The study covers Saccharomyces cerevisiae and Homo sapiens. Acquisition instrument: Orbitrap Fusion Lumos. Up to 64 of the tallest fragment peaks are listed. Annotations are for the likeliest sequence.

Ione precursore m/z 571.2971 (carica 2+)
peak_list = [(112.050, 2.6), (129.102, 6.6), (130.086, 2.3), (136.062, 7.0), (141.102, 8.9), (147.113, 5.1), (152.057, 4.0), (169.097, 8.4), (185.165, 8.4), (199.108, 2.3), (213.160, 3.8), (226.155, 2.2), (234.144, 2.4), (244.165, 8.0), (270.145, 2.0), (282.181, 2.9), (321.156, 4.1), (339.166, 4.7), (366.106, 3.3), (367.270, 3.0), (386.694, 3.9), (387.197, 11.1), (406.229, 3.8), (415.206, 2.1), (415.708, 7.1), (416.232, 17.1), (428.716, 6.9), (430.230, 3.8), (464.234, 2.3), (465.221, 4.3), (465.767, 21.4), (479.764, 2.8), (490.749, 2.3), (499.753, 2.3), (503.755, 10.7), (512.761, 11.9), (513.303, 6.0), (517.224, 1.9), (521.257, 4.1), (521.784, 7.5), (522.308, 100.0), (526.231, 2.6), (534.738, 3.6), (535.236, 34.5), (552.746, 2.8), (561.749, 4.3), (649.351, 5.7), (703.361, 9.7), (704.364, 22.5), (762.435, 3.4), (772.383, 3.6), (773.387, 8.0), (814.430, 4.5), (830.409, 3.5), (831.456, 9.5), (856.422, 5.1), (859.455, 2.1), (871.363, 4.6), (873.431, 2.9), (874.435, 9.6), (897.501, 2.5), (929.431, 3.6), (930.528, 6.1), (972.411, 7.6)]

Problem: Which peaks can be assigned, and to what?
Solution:
- 147.113: y1+ +K
- 234.144: y2+ +S
- 406.229: y4+ +AT
- 521.257: y5+ +D
- 649.351: y6+ +K
- 762.435: y7+ +L
- 929.431: y8+ +S[Phospho]
- 465.221: y8++
- 213.160: b2+ +IV
- 129.102: y1-H2O+
- 130.086: y1-NH3+
- 831.456: y8-H3PO4+
- 416.232: y8-H3PO4++
- 930.528: y9-H3PO4+
- 465.767: y9-H3PO4++
- 282.181: b3-H3PO4+
- 897.501: b9-H3PO4+
- 185.165: a2+
- 522.308: precursor-H3PO4++

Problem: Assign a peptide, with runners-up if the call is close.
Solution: IVS[Phospho]LKDATSK
Probability correct: 0.99

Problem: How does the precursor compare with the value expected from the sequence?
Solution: The calculated m/z is 571.2969, so the error is +0.4 ppm.

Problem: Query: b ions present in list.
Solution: b2.

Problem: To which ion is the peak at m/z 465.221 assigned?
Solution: m/z 465.221 is y8++: the last 8 residues (SLKDATSK), charge 2+.